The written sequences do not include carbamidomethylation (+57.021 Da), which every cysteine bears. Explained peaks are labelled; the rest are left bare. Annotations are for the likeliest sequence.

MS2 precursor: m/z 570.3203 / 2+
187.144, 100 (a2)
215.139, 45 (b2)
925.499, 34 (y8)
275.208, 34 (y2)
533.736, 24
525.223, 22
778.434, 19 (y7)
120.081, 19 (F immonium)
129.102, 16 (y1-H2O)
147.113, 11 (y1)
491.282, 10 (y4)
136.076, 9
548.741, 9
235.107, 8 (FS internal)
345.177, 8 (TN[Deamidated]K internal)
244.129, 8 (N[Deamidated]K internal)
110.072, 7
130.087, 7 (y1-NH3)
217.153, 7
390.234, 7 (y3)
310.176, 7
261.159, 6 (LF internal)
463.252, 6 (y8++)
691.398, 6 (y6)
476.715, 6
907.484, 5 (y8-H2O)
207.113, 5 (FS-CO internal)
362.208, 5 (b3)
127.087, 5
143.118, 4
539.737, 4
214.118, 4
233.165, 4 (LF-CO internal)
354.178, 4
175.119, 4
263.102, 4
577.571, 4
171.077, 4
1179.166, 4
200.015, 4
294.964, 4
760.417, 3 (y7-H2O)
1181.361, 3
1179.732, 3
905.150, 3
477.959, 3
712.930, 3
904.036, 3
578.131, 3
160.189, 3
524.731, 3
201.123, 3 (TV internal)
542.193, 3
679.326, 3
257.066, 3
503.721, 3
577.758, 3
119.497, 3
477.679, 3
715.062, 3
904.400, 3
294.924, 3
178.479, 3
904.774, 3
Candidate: TLFSTVTN[Deamidated]KK
How sure: 0.99
Precursor error: +2.3 ppm; Backbone bonds with an ion: 7 of 9; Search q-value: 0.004; Taxon: Phaffia rhodozyma; Observed mass: 1138.626 Da; Order not shown by the fragments: T1-L2, T5-V6

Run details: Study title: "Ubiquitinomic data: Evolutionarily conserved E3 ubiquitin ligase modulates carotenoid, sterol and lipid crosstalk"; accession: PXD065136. Source species: Phaffia rhodozyma. Sample conditions: strain: CBS 6938; genotype: wild type; material: cells; time: 12 h culture; extract: K-ε-GG ubiquitin remnant peptide enrichment. For digestion, trypsin was used. Measured on Q Exactive HF-X (HCD).